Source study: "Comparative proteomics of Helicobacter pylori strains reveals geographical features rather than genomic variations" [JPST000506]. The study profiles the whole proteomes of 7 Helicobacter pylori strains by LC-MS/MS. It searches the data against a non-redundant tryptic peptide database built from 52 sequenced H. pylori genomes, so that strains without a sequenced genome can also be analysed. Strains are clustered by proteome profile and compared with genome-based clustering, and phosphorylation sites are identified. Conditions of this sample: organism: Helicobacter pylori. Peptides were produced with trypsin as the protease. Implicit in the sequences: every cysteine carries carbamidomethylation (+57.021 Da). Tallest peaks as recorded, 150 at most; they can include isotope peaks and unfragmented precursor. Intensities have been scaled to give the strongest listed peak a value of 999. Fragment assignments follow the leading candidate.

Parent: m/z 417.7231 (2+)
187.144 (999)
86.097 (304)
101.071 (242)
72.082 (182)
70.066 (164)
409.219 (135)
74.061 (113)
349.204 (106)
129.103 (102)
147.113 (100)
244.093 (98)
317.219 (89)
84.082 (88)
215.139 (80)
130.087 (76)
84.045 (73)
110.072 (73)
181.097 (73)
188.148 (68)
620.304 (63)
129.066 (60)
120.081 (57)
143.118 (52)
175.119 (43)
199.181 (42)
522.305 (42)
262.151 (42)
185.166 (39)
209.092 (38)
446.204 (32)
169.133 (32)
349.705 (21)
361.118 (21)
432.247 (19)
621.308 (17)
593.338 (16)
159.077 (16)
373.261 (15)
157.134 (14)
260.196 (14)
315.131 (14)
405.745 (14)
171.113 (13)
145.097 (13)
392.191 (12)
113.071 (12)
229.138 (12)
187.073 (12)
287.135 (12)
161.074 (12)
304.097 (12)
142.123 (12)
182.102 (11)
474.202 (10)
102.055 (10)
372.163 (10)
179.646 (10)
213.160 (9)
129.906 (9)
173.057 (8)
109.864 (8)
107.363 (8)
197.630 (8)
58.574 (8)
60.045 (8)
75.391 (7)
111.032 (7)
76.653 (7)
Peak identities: 147.113 is y(1) +K, 260.196 is y(2) +L, 317.219 is y(3) +G, 432.247 is y(4) +D, 620.304 is y(6) +GM, 215.139 is b(2) +TL, 129.103 is y(1)-H2O, 130.087 is y(1)-NH3, 74.061 is a(1), 187.144 is a(2), 143.118 is LG-CO internal, 171.113 is LG internal, 173.057 is DG internal, 304.097 is GMD internal, 361.118 is GMDG internal, 84.082 is Imm-K-NH3, 86.097 is Imm-L/I, 188.148 is a(2) 13C, 621.308 is y(6) 13C
Possible identities:
1) TLGMDGLK | 99%
PTMs: none
Theoretical neutral mass: 833.4317 Da
Matched intensity: 54%
Bond coverage: 5 of 7
Measured neutral mass: 833.432 Da
Order not shown by the fragments: T1-L2, G3-M4
Another precursor seems to contribute: GADALFSR, 2+, precursor 418.72. Ions: 129.066 is b(2), 175.119 is y(1), 244.093 is b(3), 262.151 is y(2), 315.131 is b(4), 409.219 is y(3), 522.305 is y(4), 593.338 is y(5)